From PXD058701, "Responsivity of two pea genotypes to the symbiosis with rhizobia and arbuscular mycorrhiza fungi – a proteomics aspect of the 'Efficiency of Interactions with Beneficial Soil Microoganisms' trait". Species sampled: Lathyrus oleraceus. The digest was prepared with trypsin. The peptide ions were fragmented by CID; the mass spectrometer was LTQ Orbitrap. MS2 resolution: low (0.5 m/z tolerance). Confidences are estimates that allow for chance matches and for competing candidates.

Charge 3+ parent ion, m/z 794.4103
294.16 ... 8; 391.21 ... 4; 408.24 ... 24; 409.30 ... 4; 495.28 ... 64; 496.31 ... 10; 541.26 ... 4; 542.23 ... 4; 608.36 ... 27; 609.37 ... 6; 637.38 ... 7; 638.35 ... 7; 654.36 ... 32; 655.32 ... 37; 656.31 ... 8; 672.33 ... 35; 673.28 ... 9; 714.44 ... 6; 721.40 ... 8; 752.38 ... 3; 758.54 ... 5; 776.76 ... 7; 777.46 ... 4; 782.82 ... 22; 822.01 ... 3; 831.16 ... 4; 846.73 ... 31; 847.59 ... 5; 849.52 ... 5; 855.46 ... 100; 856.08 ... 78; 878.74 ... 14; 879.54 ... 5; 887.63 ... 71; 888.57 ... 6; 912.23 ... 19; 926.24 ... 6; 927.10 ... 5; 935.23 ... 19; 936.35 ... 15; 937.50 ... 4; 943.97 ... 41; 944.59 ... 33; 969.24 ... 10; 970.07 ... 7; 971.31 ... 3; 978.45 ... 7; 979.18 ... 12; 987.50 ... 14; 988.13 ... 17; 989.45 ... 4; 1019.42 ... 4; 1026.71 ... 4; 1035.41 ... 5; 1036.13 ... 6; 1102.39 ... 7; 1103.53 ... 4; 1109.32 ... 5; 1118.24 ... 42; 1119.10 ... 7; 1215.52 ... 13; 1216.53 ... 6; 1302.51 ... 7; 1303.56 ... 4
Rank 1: SAANTNLPPPTFSFSQLISNFK, 99%
Modifications: none; Chemical formula: C109H165N27O33; Calculated monoisotopic mass: 2380.2063 Da; Mass error: +1.2 ppm; Cleavages seen: 10 of 21; Protein match: Peroxidase (KIW84_021667, A0A9D4Y8U0); Protein positions: 182-203; Organism: Pisum sativum; Observed mass: 2380.209 Da; Residues whose order the peaks leave open: S1-T5, P8-S15
Labelled peaks:
294.16 ... 8 = y2; 391.21 ... 4 = y3-NH3; 408.24 ... 24 = y3; 409.30 ... 4 = y3 isotope; 495.28 ... 64 = y4; 496.31 ... 10 = y4 isotope; 541.26 ... 4 = b6-H2O; 542.23 ... 4 = ?; 608.36 ... 27 = y5; 609.37 ... 6 = y5 isotope; 637.38 ... 7 = ?; 638.35 ... 7 = ?; 654.36 ... 32 = b7-H2O; 655.32 ... 37 = b7-NH3; 656.31 ... 8 = b7-NH3 isotope; 672.33 ... 35 = b7; 673.28 ... 9 = b7 isotope; 714.44 ... 6 = b14-H2O^2; 721.40 ... 8 = y6; 752.38 ... 3 = b8-NH3; 758.54 ... 5 = ?; 776.76 ... 7 = ?; 777.46 ... 4 = ?; 782.82 ... 22 = ?; 822.01 ... 3 = b16-H2O^2; 831.16 ... 4 = b16^2; 846.73 ... 31 = ?; 847.59 ... 5 = ?; 849.52 ... 5 = y7; 855.46 ... 100 = y15^2; 856.08 ... 78 = ?; 878.74 ... 14 = b17-H2O^2; 879.54 ... 5 = ?; 887.63 ... 71 = b17^2; 888.57 ... 6 = ?; 912.23 ... 19 = y16^2; 926.24 ... 6 = ?; 927.10 ... 5 = ?; 935.23 ... 19 = b18-H2O^2; 936.35 ... 15 = ?; 937.50 ... 4 = ?; 943.97 ... 41 = b18^2; 944.59 ... 33 = ?; 969.24 ... 10 = y17^2; 970.07 ... 7 = ?; 971.31 ... 3 = ?; 978.45 ... 7 = ?; 979.18 ... 12 = ?; 987.50 ... 14 = b19^2; 988.13 ... 17 = ?; 989.45 ... 4 = ?; 1019.42 ... 4 = ?; 1026.71 ... 4 = ?; 1035.41 ... 5 = ?; 1036.13 ... 6 = ?; 1102.39 ... 7 = ?; 1103.53 ... 4 = ?; 1109.32 ... 5 = ?; 1118.24 ... 42 = b21^2; 1119.10 ... 7 = ?; 1215.52 ... 13 = ?; 1216.53 ... 6 = ?; 1302.51 ... 7 = ?; 1303.56 ... 4 = ?